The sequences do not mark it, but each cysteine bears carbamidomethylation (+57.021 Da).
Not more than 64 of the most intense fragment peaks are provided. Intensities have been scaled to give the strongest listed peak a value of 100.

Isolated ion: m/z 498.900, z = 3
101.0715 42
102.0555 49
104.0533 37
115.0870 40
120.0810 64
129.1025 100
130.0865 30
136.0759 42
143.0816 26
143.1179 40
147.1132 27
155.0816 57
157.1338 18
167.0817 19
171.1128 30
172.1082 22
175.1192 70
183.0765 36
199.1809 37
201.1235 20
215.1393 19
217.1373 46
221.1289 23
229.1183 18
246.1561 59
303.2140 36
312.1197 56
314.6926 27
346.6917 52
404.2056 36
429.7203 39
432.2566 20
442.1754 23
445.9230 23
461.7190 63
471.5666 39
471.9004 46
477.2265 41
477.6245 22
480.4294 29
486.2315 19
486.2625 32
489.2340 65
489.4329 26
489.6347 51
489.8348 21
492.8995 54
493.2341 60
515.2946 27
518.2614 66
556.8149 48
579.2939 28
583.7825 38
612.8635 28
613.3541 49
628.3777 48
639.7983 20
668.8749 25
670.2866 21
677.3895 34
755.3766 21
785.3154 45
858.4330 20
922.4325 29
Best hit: QAEMLDDLM[Oxidation]EKR (90%)
PTMs: oxidation on M9 | Monoisotopic mass: 1493.6854 Da | Explained intensity: 45% | Precursor neutral mass: 1493.678 Da | Stretches of unproven order: Q1-E3
Fragment ions: a1 = 101.07; Imm-E = 102.06; Imm-M = 104.05; a2 = 172.11; y1 = 175.12; b2-17 = 183.08; y2 = 303.21; b3-17 = 312.12; y5-64^2+ = 314.69; y5^2+ = 346.69; y6^2+ = 404.21; y7-64^2+ = 429.72; y3 = 432.26; b4-18 = 442.18; y7^2+ = 461.72; y8-64^2+ = 486.26; parent-18^3+ = 492.90; parent-18^3+ 13C = 493.23; y4-64 = 515.29; y8^2+ = 518.26; y4 = 579.29; y9^2+ = 583.78; y5-64 = 628.38; b6-18 = 670.29; b7-18 = 785.32; y7-64 = 858.43; y7 = 922.43

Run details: The analysed material came from Homo sapiens. Sample details: strain: K562; material: cytoplasmic fraction; extract: total protein; method: nanoLC-MS/MS Q Exactive Plus, data-dependent. The protease here was trypsin. Fragmentation method: HCD.